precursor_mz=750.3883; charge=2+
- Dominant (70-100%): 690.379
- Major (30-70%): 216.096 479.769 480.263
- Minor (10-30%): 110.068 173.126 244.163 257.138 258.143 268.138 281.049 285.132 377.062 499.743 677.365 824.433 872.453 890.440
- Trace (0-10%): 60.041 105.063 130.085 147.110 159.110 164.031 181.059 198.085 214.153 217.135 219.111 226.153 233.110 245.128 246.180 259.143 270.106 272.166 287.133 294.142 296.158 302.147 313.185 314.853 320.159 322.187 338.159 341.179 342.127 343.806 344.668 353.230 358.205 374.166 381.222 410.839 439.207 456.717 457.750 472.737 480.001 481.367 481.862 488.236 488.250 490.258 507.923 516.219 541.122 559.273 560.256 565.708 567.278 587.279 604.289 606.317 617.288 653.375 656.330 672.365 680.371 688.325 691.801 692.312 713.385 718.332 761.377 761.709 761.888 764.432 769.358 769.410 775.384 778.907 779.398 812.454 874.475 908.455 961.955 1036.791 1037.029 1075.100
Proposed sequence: KVLEDAGVTPDEAR 0.60
Precursor neutral mass: 1498.762 Da
Peak annotations: {"587.279": "y5", "688.325": "y6", "713.385": "b7", "812.454": "b8"}

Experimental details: The origin of the sample is Cuniculiplasma divulgatum. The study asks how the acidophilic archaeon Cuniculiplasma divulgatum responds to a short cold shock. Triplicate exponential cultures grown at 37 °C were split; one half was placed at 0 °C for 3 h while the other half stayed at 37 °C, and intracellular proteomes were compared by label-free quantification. Recorded for this sample: strain: S5 (JCM 30642T); material: cells; medium: modified DSMZ medium 88. Digestion was done with trypsin.